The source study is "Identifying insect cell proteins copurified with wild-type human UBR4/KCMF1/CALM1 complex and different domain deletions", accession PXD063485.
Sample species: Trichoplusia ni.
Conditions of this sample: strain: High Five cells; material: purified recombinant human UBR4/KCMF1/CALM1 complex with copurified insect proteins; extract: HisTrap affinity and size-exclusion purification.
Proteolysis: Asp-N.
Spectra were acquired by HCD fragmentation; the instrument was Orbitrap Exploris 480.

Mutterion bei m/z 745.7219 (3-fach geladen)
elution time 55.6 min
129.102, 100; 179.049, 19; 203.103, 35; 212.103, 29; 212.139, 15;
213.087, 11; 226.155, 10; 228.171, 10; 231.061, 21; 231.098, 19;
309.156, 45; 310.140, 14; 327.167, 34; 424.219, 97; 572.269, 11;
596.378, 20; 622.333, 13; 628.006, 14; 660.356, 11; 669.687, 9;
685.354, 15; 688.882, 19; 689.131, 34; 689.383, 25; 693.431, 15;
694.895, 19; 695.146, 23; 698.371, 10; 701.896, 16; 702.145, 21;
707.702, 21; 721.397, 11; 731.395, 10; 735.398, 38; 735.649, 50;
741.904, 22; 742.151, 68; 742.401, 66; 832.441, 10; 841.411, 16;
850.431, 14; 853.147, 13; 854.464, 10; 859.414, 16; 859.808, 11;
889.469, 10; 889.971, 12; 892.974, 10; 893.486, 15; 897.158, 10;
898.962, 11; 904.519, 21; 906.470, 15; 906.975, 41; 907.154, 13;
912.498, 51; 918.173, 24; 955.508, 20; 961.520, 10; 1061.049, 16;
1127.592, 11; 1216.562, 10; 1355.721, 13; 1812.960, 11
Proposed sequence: DDVKNLSSVEEPKKEIPPNP
Estimated probability: 90%
Molecular formula: C97H159N25O35
Monoisotopic mass: 2234.1430 Da
Precursor mass error: +0.4 ppm
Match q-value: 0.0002
Neutral mass: 2234.144 Da
Marked peaks: y2-H2O = 212.103 | y2-NH3 = 213.087 | b2 = 231.061 | y3-H2O = 309.156 | y3-NH3 = 310.140 | y3 = 327.167 | y4 = 424.219 | b5 = 572.269 | PKKEI internal = 596.378 | b6 = 685.354 | y12^2+ = 688.882 | y12^2+ isotope = 689.383 | PKKEIP internal = 693.431 | y15^2+ = 832.441 | b8-H2O = 841.411 | b8 = 859.414 | y16^2+ = 889.469 | y16^2+ isotope = 889.971 | y8-H2O = 904.519 | b16^2+ = 906.470 | b11 = 1216.562